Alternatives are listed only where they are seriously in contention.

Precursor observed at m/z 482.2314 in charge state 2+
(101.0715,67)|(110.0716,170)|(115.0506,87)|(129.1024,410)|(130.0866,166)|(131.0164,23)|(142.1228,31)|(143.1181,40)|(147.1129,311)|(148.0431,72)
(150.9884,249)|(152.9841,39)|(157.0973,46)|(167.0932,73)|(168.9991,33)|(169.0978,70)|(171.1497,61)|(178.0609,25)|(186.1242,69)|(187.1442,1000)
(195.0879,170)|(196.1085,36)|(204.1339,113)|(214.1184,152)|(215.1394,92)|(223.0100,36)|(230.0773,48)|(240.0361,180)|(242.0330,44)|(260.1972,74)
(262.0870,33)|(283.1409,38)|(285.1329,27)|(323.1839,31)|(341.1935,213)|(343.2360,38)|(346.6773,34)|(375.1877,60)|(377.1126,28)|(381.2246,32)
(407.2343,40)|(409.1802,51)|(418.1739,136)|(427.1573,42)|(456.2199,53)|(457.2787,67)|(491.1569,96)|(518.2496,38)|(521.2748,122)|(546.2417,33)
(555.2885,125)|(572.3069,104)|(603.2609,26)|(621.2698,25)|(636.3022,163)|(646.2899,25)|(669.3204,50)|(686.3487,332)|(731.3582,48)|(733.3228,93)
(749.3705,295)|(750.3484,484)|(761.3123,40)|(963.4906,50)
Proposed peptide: GGVNDNM[Oxidation]IK - confident, 99%
PTMs: oxidation on M7; Calculated monoisotopic mass: 962.4491 Da; Precursor mass error: -0.9 ppm; Protein: Probable RNA-binding protein YqeI (yqeI, P54454); Taxon: Bacillus subtilis; Neutral mass: 962.448 Da; Order taken from the database: none
Peaks accounted for:
(101.0715,67) (?)|(110.0716,170) (?)|(115.0506,87) (b2+)|(129.1024,410) (y1-H2O+)|(130.0866,166) (y1-NH3+)|(131.0164,23) (?)|(142.1228,31) (?)|(143.1181,40) (?)|(147.1129,311) (y1+)|(148.0431,72) (?)
(150.9884,249) (?)|(152.9841,39) (?)|(157.0973,46) (?)|(167.0932,73) (?)|(168.9991,33) (?)|(169.0978,70) (?)|(171.1497,61) (?)|(178.0609,25) (?)|(186.1242,69) (a3+)|(187.1442,1000) (?)
(195.0879,170) (?)|(196.1085,36) (b3-H2O+)|(204.1339,113) (?)|(214.1184,152) (b3+)|(215.1394,92) (?)|(223.0100,36) (?)|(230.0773,48) (?)|(240.0361,180) (?)|(242.0330,44) (?)|(260.1972,74) (y2+)
(262.0870,33) (?)|(283.1409,38) (?)|(285.1329,27) (?)|(323.1839,31) (?)|(341.1935,213) (?)|(343.2360,38) (y3-CH4SO+)|(346.6773,34) (?)|(375.1877,60) (?)|(377.1126,28) (internal-DNM[Oxidation])|(381.2246,32) (?)
(407.2343,40) (y3+)|(409.1802,51) (?)|(418.1739,136) (?)|(427.1573,42) (?)|(456.2199,53) (?)|(457.2787,67) (y4-CH4SO+)|(491.1569,96) (internal-NDNM[Oxidation])|(518.2496,38) (?)|(521.2748,122) (y4+)|(546.2417,33) (?)
(555.2885,125) (?)|(572.3069,104) (y5-CH4SO+)|(603.2609,26) (?)|(621.2698,25) (?)|(636.3022,163) (y5+)|(646.2899,25) (?)|(669.3204,50) (?)|(686.3487,332) (y6-CH4SO+)|(731.3582,48) (?)|(733.3228,93) (y6-NH3+)
(749.3705,295) (?)|(750.3484,484) (y6+)|(761.3123,40) (?)|(963.4906,50) (?)

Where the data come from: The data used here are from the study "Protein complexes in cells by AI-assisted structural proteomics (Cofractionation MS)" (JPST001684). The sample under study is from Bacillus subtilis subsp. subtilis str. 168. Experimental condition: strain: 168. The peptides come from proteins digested with trypsin. For these measurements the instrument was Q Exactive.